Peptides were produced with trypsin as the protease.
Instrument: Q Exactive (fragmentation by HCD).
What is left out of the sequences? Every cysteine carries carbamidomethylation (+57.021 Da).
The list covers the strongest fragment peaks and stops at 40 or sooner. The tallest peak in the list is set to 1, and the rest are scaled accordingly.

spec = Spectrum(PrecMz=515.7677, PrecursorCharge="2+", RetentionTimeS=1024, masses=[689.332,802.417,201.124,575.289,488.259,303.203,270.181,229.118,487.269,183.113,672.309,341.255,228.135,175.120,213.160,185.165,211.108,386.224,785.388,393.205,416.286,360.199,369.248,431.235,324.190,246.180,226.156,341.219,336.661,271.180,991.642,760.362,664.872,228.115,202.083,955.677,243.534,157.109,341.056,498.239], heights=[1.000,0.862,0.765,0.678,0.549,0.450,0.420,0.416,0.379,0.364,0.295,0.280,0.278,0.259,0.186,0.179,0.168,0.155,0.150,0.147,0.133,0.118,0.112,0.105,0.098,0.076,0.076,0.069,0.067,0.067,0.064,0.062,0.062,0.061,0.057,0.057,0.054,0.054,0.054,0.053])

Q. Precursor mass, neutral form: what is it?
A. 1029.521 Da, which is the difference m/z − 1.00728 multiplied by 2.

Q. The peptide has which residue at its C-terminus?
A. R, that is, arginine.

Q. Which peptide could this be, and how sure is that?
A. {"EVLNSGANAR": "99%"}

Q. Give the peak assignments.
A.
689.332 y7
802.417 y8
201.124 a2
575.289 y6
488.259 y5
229.118 b2
672.309 y7-NH3
228.135 int LN
175.120 y1
213.160 int VL
185.165 int VL-CO
211.108 b2-H2O
785.388 b8
393.205 y8-NH3++
360.199 y3
431.235 y4
324.190 b3-H2O
336.661 y7-NH3++
202.083 int NS
157.109 y1-H2O

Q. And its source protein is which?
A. Dihydroorotase (pyrC, O66990), residues 267 to 276.